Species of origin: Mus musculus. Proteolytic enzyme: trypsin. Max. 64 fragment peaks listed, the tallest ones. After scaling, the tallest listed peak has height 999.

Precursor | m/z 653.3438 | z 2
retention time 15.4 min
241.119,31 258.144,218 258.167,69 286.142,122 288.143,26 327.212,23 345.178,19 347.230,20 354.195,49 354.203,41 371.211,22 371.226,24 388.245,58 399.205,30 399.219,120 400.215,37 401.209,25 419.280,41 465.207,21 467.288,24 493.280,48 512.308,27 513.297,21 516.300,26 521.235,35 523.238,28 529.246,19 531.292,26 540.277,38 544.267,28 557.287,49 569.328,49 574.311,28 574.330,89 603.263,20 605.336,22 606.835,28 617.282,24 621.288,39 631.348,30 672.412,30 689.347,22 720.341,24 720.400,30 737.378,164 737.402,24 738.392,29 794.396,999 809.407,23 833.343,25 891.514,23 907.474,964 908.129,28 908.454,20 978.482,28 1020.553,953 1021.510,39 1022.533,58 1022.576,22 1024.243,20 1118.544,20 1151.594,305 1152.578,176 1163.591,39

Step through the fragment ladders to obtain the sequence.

In neutral form, the 2+ precursor at m/z 653.3438 has a mass of 1304.673 Da.

y series (read from the C-terminus; start 19.018, water plus a proton):
y(n) 574.311: +555.293 = an open gap
y(n) 737.378: +163.067 = Y
y(n) 794.396: +57.018 = G
y(n) 907.474: +113.078 = L/I
y(n) 1020.553: +113.079 = L/I
y(n) 1151.594: +131.041 = M
Interval from the last y ion to the full peptide (MH+): 154.09 = P with the terminal +57.02

That gives [+57.0215]-PMLLGY[555.293 Da]; these steps do not settle the rest. Leu and Ile weigh the same, so both are written L.

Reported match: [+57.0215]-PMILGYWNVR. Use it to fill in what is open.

WNVR accounts for the 555.293 gap (calc. 555.292).
The peptide's calculated mass is 1304.670 Da.

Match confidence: 0.85
What each peak is:
574.311,y4
737.378,y5
794.396,y6
907.474,y7
1020.553,y8
1151.594,y9
399.205,b3
557.287,y4-NH3
720.341,y5-NH3
371.211,a3